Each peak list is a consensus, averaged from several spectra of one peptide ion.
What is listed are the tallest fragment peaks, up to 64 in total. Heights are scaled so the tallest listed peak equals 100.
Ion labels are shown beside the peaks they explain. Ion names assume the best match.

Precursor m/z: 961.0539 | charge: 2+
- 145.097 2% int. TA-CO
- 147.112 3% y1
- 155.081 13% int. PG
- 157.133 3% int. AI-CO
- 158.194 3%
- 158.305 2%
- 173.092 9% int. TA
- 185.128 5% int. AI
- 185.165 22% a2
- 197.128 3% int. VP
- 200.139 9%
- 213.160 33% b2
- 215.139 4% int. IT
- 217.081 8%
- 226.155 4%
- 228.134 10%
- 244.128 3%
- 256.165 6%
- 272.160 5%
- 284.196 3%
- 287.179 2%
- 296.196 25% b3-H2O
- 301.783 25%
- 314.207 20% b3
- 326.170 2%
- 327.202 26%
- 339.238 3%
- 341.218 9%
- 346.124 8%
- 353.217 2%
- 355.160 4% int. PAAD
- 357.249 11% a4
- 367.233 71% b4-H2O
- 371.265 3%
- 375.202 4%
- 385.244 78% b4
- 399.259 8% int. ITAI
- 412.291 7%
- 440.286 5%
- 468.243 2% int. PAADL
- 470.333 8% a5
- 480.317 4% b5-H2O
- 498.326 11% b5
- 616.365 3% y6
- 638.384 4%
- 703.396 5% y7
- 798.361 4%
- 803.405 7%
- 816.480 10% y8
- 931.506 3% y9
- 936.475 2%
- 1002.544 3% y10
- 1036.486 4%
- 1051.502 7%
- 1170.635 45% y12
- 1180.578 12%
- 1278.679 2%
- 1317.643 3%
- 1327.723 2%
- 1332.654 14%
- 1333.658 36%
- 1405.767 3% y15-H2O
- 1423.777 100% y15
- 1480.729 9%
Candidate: VITAIPGVPAADLSGADLLK
Certainty: very high, 99%
Molecular formula: C87H149N21O27 | Calculated mass: 1920.0932 Da | Explained intensity: 67% | Order taken from the database: V1-I2, P6-V8, P9-A10, G15-L19

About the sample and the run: Organism: Escherichia coli. Which fragmentation method? HCD.